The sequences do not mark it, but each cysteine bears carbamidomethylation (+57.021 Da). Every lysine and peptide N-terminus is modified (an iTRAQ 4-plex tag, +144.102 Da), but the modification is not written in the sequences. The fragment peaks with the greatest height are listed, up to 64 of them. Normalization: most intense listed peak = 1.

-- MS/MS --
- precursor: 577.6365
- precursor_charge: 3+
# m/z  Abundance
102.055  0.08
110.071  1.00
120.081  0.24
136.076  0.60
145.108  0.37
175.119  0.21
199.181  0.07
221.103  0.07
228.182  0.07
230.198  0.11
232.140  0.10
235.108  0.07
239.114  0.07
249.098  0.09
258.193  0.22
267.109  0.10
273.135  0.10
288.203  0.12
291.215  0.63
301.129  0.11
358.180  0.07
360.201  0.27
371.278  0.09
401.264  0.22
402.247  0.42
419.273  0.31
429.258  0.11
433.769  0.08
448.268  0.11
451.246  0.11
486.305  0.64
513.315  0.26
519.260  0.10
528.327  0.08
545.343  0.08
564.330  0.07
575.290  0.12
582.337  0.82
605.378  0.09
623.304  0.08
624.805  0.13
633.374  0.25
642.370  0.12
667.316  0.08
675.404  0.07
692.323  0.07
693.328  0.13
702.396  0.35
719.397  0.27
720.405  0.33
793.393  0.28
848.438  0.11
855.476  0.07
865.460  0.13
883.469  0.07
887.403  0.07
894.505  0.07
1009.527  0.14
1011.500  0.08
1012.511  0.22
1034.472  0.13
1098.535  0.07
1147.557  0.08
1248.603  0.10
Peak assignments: 291.22: y1, 419.27: y2, 582.34: y3, 719.40: y4, 360.20: y4^2, 848.44: y5, 1011.50: y6, 1098.54: y7, 623.30: y8^2, 258.19: b1, 371.28: b2, 486.31: b3, 633.37: b4, 720.41: b5, 883.47: b6, 1012.51: b7, 575.29: b8^2, 401.26: y2-H2O, 402.25: y2-NH3, 564.33: y3-H2O, 702.40: b5-H2O, 865.46: b6-H2O, 230.20: a1, 605.38: a4, 855.48: a6, 235.11: internal FS, 239.11: internal EH-CO, 249.10: internal EH-H2O, 267.11: internal EH, 273.14: internal HY-CO, 301.13: internal HY, 102.06: imm E, 110.07: imm H, 120.08: imm F, 136.08: imm Y, 145.11: whole tag
Ranked matches:
* LLDFSYEHYQK (99%)
Modifications: only the fixed ones | Chemical formula: C76[13C]6H119N17[15N]2O22 | Monoisotopic mass: 1729.8919 Da | Precursor error: -2.4 ppm | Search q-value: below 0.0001 | Protein match: BOS complex subunit NCLN (Ncln, Q8VCM8) | Organism: Mus musculus | Neutral mass: 1729.888 Da

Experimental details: The biological source of the sample is Mus musculus. The protease here was trypsin. Measured on Q Exactive.